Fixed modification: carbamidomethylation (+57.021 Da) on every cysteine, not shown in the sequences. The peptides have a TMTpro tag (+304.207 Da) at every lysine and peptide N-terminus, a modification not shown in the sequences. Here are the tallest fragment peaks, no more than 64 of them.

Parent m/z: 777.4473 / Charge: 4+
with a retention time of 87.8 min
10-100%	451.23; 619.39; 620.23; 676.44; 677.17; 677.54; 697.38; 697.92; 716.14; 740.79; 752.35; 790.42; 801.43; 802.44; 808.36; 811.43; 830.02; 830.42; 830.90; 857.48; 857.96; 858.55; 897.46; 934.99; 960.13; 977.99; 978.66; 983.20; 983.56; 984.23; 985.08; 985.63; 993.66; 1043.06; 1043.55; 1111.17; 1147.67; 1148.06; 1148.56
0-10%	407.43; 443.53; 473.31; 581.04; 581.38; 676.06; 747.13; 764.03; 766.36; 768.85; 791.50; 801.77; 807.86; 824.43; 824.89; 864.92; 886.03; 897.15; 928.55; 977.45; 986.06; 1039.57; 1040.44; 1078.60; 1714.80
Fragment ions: 451.23 = y1 | 619.39 = y3 | 676.44 = y4 | 407.43 = y5^2 | 928.55 = y6 | 697.38 = y11^2 | 802.44 = y13^2 | 1111.17 = y18^2 | 983.56 = b7 | 752.35 = b11^2 | 801.43 = b12^2 | 857.96 = b13^2 | 934.99 = b15^2 | 983.20 = b16^2 | 1039.57 = b17^2 | 1148.06 = b19^2 | 811.43 = b20^3 | 830.42 = b21^3 | 1078.60 = b8-H2O | 620.23 = y3 iso1
Sequence: IGPTGRPLPYFPIPGPLTDHGPAK (near certain)
PTMs: only the fixed ones; Calculated mass: 3105.7625 Da; Intensity explained: 44%; Bond coverage: 13 of 23; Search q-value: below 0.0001

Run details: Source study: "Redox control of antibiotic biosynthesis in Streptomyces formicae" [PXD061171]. The material is from Streptomyces formicae. Conditions of this sample: material: whole-cell biomass; medium: SFM agar; time: 5 days growth. The protease here was trypsin. Note that the data were acquired on Orbitrap Eclipse with CID fragmentation. Expect fragment mass errors of up to 0.5 m/z.